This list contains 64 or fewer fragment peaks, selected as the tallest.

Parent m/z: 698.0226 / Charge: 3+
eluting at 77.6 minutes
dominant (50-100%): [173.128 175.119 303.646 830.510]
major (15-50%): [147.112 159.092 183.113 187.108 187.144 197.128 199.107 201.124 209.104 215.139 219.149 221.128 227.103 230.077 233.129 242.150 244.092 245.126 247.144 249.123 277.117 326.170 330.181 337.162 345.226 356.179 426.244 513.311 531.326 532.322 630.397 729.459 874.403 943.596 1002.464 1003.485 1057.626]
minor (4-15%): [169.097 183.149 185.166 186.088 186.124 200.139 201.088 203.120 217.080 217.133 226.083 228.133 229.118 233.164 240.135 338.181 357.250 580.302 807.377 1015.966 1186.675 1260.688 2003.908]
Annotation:
175.119: y_1
345.226: y_3
531.326: y_4
630.397: y_5
729.459: y_6
830.510: y_7
943.596: y_8
1057.626: y_9
1186.675: y_10
201.124: b_2
513.311: y_4-H2O
183.113: b_2-H2O
330.181: b_3-H2O
173.128: a_2
Top candidate: VTFEADENENITVVK(cm)GIR (75%); else another sequence or form (25%)

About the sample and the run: The study covers Caenorhabditis elegans and Homo sapiens. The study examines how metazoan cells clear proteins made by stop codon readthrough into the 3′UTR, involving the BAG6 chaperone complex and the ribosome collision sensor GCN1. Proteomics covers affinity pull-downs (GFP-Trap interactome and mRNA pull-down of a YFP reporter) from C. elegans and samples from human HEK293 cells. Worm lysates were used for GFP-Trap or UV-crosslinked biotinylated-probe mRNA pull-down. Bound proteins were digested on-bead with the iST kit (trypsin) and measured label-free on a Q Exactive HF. Cleavage enzyme: trypsin. These are HCD spectra acquired on Q Exactive HF.